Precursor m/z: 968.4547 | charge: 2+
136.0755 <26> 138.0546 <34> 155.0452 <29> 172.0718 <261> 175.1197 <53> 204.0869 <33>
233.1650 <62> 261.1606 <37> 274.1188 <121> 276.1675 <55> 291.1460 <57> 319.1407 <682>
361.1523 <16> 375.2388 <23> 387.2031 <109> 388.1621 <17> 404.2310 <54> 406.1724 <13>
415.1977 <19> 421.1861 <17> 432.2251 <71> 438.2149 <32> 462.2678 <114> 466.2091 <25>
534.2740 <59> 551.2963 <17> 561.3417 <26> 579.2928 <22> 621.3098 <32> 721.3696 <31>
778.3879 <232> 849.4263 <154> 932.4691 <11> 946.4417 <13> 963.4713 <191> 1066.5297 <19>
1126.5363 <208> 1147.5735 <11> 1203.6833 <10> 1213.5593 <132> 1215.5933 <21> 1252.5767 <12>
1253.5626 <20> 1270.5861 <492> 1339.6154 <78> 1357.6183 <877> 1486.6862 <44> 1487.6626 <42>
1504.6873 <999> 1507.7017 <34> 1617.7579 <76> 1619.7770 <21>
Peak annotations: y1 at 175.12, y2 at 276.17, y3 at 375.24, y4 at 462.27, y5 at 561.34, y6 at 721.37, y7 at 778.39, y8 at 849.43, y9 at 963.47, y10 at 1126.54, y11 at 1213.56, y12 at 1270.59, y13 at 1357.62, y14 at 1504.69, y15 at 1617.76, b2 at 172.07, b3 at 319.14, b4 at 432.23, b5 at 579.29, y9-NH3 at 946.44, y12-H2O at 1252.58, y12-NH3 at 1253.56, y13-H2O at 1339.62, y14-H2O at 1486.69, y14-NH3 at 1487.66, b2-NH3 at 155.05, b4-NH3 at 415.20, a3 at 291.15, a4 at 404.23, a5 at 551.30, int FI-CO at 233.17, int FI at 261.16, int AGC[Carbamidomethyl]V at 388.16, int YNAG at 406.17, Imm-Y at 136.08
Sequences that fit: {"GNFIFSGSYNAGC[Carbamidomethyl]VSVTR": "99%"}
Formula: C84H126N24O27S | Share of listed intensity explained: 90% | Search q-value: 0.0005 | Source protein: 6-phosphogluconolactonase (pgl, A0ABD0BUN2) | Residues: 93-110 | Species: Enterobacter cloacae | Neutral mass: 1934.895 Da | Stretches of unproven order: G1-N2

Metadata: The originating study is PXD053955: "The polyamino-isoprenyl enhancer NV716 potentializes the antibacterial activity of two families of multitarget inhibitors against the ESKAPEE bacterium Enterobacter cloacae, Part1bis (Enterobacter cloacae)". Taxonomy: Enterobacter cloacae. Cleavage enzyme: trypsin. Spectra from Q Exactive Plus. The peak lists were processed by MaxQuant, which moves fragments of known charge to their 1+ m/z.